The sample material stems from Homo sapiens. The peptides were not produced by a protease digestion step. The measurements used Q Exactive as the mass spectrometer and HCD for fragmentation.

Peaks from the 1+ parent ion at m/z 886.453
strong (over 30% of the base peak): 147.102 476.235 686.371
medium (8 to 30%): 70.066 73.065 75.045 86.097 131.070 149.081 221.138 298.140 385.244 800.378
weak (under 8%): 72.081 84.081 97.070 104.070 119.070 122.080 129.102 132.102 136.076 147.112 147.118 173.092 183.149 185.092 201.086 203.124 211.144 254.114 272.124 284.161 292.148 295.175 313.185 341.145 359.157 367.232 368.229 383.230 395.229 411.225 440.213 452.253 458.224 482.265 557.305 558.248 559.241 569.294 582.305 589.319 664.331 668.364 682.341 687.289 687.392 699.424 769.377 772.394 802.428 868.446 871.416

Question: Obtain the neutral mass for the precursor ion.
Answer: 885.446 Da = 1 × (m/z − 1.00728).

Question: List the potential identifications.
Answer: AEPLPSSSV, almost certain, 99%

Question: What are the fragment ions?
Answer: imm(P) at 70.066, imm(V) at 72.081, imm(L/I) at 86.097, a2 at 173.092, b2 at 201.086, internal PSS-H2O at 254.114, internal PSS at 272.124, y3 at 292.148, b3 at 298.140, internal PSSS at 359.157, a4 at 383.230, internal PLPS at 395.229, b4 at 411.225, y5-H2O at 458.224, y5 at 476.235, internal PLPSSS at 569.294, y6 at 589.319, b7-H2O at 664.331, y7-H2O at 668.364, b7 at 682.341, y7 at 686.371, b8 at 769.377, precursor-H2O at 868.446

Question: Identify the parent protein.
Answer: Histone-lysine N-methyltransferase SETD1A (SETD1A, O15047), residues 756 to 764.

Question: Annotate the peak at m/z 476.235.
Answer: Peak at m/z 476.235, assigned y5: the last 5 residues (PSSSV), charge 1+.

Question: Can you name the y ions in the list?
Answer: y3, y5, y6 and y7.

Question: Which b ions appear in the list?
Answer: b2, b3, b4, b7 and b8.